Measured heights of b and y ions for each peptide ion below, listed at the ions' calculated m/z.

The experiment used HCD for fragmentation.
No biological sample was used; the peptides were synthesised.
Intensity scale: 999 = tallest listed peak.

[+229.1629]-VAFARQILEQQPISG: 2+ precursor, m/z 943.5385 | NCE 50
163.07 [110] y2
329.24 [969] b1
373.21 [30] y4
400.28 [999] b2
508.32 [80] b7(2+)
547.34 [819] b3
564.86 [40] b8(2+)
618.38 [450] b4
629.38 [70] b9(2+)
670.37 [60] y12(2+)
693.41 [20] b10(2+)
774.48 [260] b5
902.54 [50] b6
1015.62 [20] b7
1128.71 [30] b8
1257.75 [40] b9

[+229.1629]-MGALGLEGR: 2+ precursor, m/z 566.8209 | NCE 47
175.12 [539] y1
232.14 [999] y2
361.21 [210] b1
418.23 [350] b2
474.27 [70] y4
489.27 [849] b3
531.29 [160] y5
602.35 [370] b4
644.37 [70] y6
659.37 [959] b5
715.41 [50] y7
772.43 [260] y8
901.50 [30] b7

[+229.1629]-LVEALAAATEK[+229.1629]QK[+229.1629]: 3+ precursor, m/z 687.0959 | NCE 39
343.25 [999] b1
376.28 [379] y1
431.30 [241] y3(2+)
442.32 [500] b2
495.82 [86] y4(2+)
504.33 [310] y2
546.34 [155] y5(2+)
571.37 [775] b3
581.86 [155] y6(2+)
617.38 [172] y7(2+)
642.40 [861] b4
652.90 [207] y8(2+)
709.44 [138] y9(2+)
744.96 [155] y10(2+)
755.49 [568] b5
778.48 [69] b11(2+)
809.48 [224] y11(2+)
826.52 [482] b6
842.51 [52] b12(2+)
859.02 [190] y12(2+)
861.59 [207] y3
897.56 [310] b7
968.60 [155] b8
990.63 [155] y4
1069.65 [52] b9
1091.68 [258] y5
1162.72 [241] y6
1198.69 [34] b10
1233.76 [258] y7
1304.79 [241] y8
1417.88 [103] y9
1488.92 [52] y10
1617.96 [34] y11

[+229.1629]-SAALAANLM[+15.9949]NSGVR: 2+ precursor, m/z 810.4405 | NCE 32
175.12 [480] y1
274.19 [20] y2
317.20 [539] b1
331.21 [120] y3
388.24 [569] b2
418.24 [130] y4
459.28 [999] b3
532.28 [160] y5
572.36 [899] b4
643.40 [729] b5
679.32 [40] y6
714.43 [450] b6
792.40 [60] y7
828.48 [589] b7
906.45 [80] y8
941.56 [390] b8
977.48 [160] y9
1048.52 [180] y10
1088.60 [60] b9
1161.60 [120] y11
1232.64 [110] y12
1289.67 [20] b11
1303.68 [80] y13
1346.69 [30] b12
1445.76 [60] b13

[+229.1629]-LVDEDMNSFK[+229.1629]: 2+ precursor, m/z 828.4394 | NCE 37
343.25 [999] b1
376.28 [609] y1
442.32 [390] b2
523.34 [310] y2
557.35 [889] b3
610.38 [340] y3
686.39 [180] b4
724.42 [240] y4
801.42 [809] b5
855.46 [430] y5
932.46 [140] b6
970.49 [140] y6
1046.50 [200] b7
1099.53 [230] y7
1133.53 [110] b8
1214.56 [180] y8
1280.60 [60] b9
1313.62 [150] y9

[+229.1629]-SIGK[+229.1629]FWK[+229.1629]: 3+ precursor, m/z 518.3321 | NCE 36
317.20 [460] b1
376.28 [559] y1
422.79 [210] b4(2+)
430.29 [210] b2
487.31 [90] b3
496.32 [290] b5(2+)
533.84 [120] y4(2+)
562.36 [999] y2
589.36 [260] b6(2+)
618.90 [509] y6(2+)
709.42 [400] y3
844.57 [40] b4
991.63 [30] b5
1123.70 [30] y5

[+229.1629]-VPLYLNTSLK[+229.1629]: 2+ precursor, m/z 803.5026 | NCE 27
329.24 [999] b1
376.28 [90] y1
426.29 [10] b2
489.36 [40] y2
539.38 [40] b3
576.39 [50] y3
639.39 [280] y9(2+)
677.44 [50] y4
702.44 [50] b4
791.48 [90] y5
815.52 [40] b5
904.57 [60] y6
929.57 [10] b6
1030.61 [10] b7
1067.63 [50] y7
1277.77 [470] y9

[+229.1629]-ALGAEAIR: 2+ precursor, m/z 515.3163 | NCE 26
175.12 [999] y1
288.20 [60] y2
301.21 [260] b1
359.24 [500] y3
414.29 [180] b2
471.31 [40] b3
542.35 [130] b4
559.32 [50] y5
616.34 [260] y6
671.39 [649] b5
729.43 [280] y7
742.43 [859] b6
855.51 [639] b7

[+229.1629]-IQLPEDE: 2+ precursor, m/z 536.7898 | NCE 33
148.06 [190] y1
263.09 [260] y2
343.25 [140] b1
392.13 [10] y3
471.31 [839] b2
489.18 [200] y4
584.40 [999] b3
602.27 [10] y5
681.45 [20] b4
810.49 [310] b5
925.52 [140] b6

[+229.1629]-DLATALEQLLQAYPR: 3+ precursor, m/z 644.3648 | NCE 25
175.12 [100] y1
272.17 [759] y2
317.67 [30] y5(2+)
374.21 [60] y6(2+)
430.75 [20] y7(2+)
435.24 [609] y3
458.28 [30] b2
494.78 [40] y8(2+)
506.27 [569] y4
529.32 [80] b3
559.30 [20] y9(2+)
630.37 [210] b4
634.33 [889] y5
701.40 [949] b5
747.41 [999] y6
814.49 [699] b6
860.50 [400] y7
943.53 [370] b7
988.56 [310] y8
1071.59 [350] b8
1117.60 [140] y9
1184.67 [130] b9
1297.76 [50] b10